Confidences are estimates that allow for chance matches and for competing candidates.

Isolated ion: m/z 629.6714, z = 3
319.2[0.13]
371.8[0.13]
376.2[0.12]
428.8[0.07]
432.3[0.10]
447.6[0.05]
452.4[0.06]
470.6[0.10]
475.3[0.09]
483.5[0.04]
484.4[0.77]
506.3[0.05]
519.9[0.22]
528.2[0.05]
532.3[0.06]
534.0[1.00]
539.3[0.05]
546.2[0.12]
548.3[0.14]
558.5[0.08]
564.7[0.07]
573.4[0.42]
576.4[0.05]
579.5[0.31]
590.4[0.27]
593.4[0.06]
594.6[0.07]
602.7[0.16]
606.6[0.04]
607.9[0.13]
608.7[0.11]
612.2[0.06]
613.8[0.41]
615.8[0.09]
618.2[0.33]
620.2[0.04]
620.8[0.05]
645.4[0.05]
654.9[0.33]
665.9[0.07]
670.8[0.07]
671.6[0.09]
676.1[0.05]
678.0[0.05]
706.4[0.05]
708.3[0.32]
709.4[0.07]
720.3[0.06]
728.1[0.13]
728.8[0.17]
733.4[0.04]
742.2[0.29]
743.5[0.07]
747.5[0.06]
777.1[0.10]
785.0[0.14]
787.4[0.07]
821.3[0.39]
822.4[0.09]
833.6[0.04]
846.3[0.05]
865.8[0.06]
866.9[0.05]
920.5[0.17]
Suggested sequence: (tmt)-HLM(ox)DPQVLEFLGSR
Confidence in the match: 0.99
Alternative assignments: none
Chemical formula: C81[13C]4H136N21[15N]O24S | Precursor mass error: +0.0 ppm | Precursor neutral mass: 1885.992 Da
Fragment matches: y3 (319.2); y4 (432.3); y5 (579.5); y6 (708.3); y7 (821.3); y8 (920.5); y10^2 (573.4); b4 (742.2); b4^2 (371.8); b6^2 (484.4); b7^2 (534.0); b8^2 (590.4); b9^2 (654.9); b10^2 (728.8); b11^2 (785.0); y6+i (709.4); y7+i (822.4)

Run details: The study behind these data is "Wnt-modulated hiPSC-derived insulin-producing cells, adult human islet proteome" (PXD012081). The material is from Homo sapiens. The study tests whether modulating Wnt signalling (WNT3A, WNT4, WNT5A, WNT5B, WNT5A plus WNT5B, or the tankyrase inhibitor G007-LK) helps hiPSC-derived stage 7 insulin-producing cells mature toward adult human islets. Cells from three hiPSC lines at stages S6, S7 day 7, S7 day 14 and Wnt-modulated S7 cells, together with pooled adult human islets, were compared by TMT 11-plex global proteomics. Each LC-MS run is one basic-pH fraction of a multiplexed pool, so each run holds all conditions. Sample details: run type: fraction series; material: hiPSC-derived pancreatic endocrine cells and adult pancreatic islets (mixed in TMT pool); extract: basic pH reversed-phase peptide fraction. The peptides come from proteins digested with trypsin. The measurements used Orbitrap Fusion as the mass spectrometer and CID for fragmentation. The fragment scans are low resolution (about ±0.5 m/z).